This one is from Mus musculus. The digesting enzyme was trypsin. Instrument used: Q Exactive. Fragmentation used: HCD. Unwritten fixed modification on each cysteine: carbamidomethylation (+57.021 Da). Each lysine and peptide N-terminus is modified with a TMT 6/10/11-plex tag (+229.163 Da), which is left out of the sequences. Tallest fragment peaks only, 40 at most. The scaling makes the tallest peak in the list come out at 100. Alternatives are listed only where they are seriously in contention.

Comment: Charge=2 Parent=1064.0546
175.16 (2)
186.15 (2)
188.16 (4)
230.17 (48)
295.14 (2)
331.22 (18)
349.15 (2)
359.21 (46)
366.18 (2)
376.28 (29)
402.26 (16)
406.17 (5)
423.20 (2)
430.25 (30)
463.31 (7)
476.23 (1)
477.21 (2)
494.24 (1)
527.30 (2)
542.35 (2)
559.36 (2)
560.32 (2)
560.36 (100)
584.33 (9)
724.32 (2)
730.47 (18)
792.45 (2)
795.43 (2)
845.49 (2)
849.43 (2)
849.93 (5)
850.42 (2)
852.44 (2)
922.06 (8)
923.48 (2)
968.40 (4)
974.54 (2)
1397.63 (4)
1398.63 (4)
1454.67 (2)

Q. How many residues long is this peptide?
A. 17 residues in total.

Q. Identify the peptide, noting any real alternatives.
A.
1. EAPGPNGATEEDGIPSK, probability 0.99

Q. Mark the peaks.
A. [(230.17, "tag ion"), (331.22, "a(1)"), (359.21, "b(1)"), (366.18, "internal PGPN"), (376.28, "y(1)"), (402.26, "a(2)"), (423.20, "internal PGPNG"), (430.25, "b(2)"), (463.31, "y(2)"), (494.24, "internal PGPNGA"), (527.30, "b(3)"), (542.35, "y(3)-18"), (560.36, "y(3)"), (584.33, "b(4)"), (730.47, "y(5)"), (795.43, "b(6)"), (845.49, "y(6)"), (849.43, "y(15)^2+"), (852.44, "b(7)"), (923.48, "b(8)"), (974.54, "y(7)"), (1397.63, "b(12)"), (1398.63, "b(12) isotope"), (1454.67, "b(13)")]

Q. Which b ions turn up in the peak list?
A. b1, b2, b3, b4, b6, b7, b8, b12 and b13.

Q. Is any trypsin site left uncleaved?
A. No, none.